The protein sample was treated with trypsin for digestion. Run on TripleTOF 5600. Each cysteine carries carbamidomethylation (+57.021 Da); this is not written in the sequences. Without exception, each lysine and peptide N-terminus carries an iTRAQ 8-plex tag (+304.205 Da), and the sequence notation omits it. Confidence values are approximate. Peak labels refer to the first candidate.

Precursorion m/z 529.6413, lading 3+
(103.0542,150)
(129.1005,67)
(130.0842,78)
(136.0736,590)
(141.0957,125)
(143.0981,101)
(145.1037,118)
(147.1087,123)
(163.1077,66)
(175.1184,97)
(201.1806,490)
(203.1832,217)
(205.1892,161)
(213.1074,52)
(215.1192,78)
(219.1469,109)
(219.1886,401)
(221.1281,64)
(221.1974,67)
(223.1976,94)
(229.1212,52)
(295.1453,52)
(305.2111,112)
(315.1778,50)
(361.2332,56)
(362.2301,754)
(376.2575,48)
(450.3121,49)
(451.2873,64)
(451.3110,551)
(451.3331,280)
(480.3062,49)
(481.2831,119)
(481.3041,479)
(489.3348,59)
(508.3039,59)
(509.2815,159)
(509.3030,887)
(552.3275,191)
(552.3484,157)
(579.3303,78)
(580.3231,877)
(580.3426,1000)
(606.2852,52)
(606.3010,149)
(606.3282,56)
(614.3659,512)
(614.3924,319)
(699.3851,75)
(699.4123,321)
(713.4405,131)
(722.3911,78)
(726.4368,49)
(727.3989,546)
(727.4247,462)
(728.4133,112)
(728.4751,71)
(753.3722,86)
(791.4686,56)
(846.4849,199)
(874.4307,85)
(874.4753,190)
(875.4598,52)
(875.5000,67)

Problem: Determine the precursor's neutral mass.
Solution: Subtract 1.00728 from the m/z and multiply the result by 3: 1585.902 Da.

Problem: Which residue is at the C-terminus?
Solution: Lysine (K)

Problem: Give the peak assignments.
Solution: 451.3110 [y1], 614.3924 [y2], 713.4405 [y3], 362.2301 [b1], 509.3030 [b2], 580.3426 [b3], 727.3989 [b4], 874.4753 [b5], 481.3041 [a2], 552.3484 [a3], 699.4123 [a4], 136.0736 [immonium Y], 305.2111 [tag ion]

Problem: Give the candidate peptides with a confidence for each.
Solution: GFAFFVYK
Assignment confidence: 99%
Alternative assignments: none in contention

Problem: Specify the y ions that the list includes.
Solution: y1, y2 and y3.

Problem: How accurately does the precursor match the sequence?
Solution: m/z (calc) = 529.6445; error = -6.1 ppm.